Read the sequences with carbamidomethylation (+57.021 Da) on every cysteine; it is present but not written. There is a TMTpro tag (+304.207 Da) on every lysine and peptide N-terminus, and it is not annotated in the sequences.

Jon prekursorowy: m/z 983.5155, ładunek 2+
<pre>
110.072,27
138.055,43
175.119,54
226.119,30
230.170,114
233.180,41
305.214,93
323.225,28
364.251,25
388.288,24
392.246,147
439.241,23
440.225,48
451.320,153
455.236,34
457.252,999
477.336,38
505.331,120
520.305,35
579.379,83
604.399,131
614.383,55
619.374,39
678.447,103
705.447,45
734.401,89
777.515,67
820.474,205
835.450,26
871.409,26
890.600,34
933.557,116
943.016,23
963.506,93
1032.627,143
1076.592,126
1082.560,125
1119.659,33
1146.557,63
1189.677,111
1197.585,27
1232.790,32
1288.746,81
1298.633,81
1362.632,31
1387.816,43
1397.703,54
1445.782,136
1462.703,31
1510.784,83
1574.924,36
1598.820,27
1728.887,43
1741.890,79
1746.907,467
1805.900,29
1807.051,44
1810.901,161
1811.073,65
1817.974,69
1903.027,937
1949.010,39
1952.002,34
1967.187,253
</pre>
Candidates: {"SIVTDLVSQM[+15.9949]DPQGR": "almost certain, 99%"}
PTMs: oxidation on M10
Elemental formula: C76[13C]7H141N21[15N]2O29S
Theoretical neutral mass: 1965.0162 Da
Error: +0.1 ppm
Share of listed intensity explained: 42%
Species: Python bivittatus
Stretches of unproven order: Q9-D11, P12-G14
Explained peaks:
y1 175.119
y4 457.252
y10 1146.557
y12 1362.632
b1 392.246
b2 505.331
b3 604.399
b4 705.447
b5 820.474
b6 933.557
b7 1032.627
b8 1119.659
y4-H2O 439.241
y4-NH3 440.225
y10-CH4SO 1082.560
y11-CH4SO 1197.585
y12-CH4SO 1298.633
y13-CH4SO 1397.703
y14-CH4SO 1510.784
b11-CH4SO 1445.782
a1 364.251
a2 477.336
intact tag 305.214

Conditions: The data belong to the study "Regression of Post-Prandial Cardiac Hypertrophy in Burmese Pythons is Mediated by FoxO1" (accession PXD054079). In terms of species, the sample is from Python bivittatus. Sample details: material: heart ventricle tissue; mixed: pooled feeding timepoints (TMT multiplex). The digest was prepared with trypsin. Recorded on Q Exactive HF-X. These are deconvoluted peaks, so an ion of higher charge, the precursor included, can appear at its 1+ m/z.